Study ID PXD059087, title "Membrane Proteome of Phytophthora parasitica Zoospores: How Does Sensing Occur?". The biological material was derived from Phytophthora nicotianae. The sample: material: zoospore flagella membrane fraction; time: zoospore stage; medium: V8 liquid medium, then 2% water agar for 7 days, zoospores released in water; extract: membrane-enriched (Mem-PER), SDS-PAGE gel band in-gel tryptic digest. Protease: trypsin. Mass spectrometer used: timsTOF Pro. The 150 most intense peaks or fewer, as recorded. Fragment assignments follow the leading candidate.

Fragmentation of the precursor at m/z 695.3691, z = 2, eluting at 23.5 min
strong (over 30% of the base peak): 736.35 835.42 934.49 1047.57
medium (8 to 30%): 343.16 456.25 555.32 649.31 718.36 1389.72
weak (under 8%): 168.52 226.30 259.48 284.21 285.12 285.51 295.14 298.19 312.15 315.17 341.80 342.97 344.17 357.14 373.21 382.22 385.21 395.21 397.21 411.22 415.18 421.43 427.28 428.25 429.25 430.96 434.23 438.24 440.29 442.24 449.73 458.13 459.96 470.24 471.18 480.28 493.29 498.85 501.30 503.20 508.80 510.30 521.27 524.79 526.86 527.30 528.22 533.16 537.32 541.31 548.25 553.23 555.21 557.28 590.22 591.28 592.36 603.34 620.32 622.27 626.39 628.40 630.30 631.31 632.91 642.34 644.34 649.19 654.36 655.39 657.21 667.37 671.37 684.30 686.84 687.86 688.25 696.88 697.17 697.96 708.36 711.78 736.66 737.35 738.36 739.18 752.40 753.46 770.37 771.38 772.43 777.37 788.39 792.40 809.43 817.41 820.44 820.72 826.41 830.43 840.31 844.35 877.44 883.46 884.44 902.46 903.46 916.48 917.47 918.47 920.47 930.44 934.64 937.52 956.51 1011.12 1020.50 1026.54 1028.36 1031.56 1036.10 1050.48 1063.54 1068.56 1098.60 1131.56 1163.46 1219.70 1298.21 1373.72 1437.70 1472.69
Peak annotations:
- y4, 434.23
- y6, 649.31
- y7, 736.35
- y8, 835.42
- y9, 934.49
- y10, 1047.57
- b4, 343.16
- b5, 456.25
- b6, 555.32
- b10, 956.51
- y8-H2O, 817.41
- y9-H2O, 916.48
- y9-NH3, 917.47
- b5-H2O, 438.24
- a4, 315.17
- precursor, 1389.72
- y7 isotope, 737.35
- y9-NH3 isotope, 918.47
ID: DGGLLVVSQSGETK
Match probability: 0.90
Chemical formula: C58H100N16O23
Precursor error: +6.4 ppm
Explained intensity: 68%
Cleavages seen: 6 of 13
Residues whose order the peaks leave open: D1-L4, Q9-S10, G11-K14